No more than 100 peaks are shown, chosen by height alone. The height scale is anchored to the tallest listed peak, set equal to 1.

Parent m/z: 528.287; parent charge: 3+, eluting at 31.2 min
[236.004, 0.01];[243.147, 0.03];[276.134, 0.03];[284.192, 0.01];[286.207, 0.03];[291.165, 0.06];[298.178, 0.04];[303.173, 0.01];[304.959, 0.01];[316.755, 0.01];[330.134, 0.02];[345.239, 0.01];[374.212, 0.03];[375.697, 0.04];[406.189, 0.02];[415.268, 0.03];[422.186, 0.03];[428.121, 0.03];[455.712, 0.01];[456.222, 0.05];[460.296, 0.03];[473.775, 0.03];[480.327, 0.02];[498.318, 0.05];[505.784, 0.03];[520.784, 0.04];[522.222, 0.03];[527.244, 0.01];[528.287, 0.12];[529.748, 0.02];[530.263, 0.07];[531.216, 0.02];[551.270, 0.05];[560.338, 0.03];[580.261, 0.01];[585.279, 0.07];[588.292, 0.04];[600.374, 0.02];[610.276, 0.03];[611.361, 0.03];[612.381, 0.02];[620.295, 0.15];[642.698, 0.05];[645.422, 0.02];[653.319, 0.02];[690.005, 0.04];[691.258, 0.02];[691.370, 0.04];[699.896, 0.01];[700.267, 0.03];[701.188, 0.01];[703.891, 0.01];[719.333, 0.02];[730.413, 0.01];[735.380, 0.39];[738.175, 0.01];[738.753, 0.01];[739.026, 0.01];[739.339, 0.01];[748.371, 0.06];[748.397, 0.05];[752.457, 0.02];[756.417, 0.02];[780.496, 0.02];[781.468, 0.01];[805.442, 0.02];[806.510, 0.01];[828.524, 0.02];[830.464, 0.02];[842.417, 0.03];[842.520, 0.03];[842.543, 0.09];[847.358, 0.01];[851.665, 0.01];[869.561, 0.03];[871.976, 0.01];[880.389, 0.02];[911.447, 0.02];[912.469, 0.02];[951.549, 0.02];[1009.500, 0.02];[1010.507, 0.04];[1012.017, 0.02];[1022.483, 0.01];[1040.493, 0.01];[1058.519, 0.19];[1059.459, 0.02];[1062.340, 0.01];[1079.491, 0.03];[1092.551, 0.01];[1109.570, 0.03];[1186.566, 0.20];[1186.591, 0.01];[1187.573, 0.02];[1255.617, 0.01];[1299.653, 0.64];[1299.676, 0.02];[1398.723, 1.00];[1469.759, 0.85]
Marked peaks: int(QF) (276.13), b3 (284.19), y3 (291.17), y4 (406.19), y8(2+) (456.22), b8-NH3(2+) (473.78), prec(3+) (528.29), y10-NH3(2+) (585.28), y6 (620.30), y13(2+) (735.38), y7 (748.37), y8 (911.45), y9-H2O (1040.49), y9 (1058.52), y10 (1186.57), y10 iso1 (1187.57), y11 (1299.65), y12 (1398.72), y13 (1469.76)
Leading candidate: LAVLQFYKVDDSGK 0.99
Modifications: none; Elemental formula: C73H115N17O22; Calculated monoisotopic mass: 1581.8403 Da; Intensity explained: 69%; Neutral mass: 1581.839 Da; Order not shown by the fragments: V9-D10, S12-K14

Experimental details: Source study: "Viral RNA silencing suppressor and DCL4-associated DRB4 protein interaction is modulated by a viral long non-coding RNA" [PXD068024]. Biological source: Nicotiana benthamiana. Sample conditions: material: leaf; treatment: TurboID-EYFP-p14 (bait); extract: streptavidin enrichment of biotinylated proteins; dose: 200 µM biotin; time: 40 h post-infiltration plus 6 h biotin; method: timsTOF Pro 2, DDA. Protein cleavage by trypsin.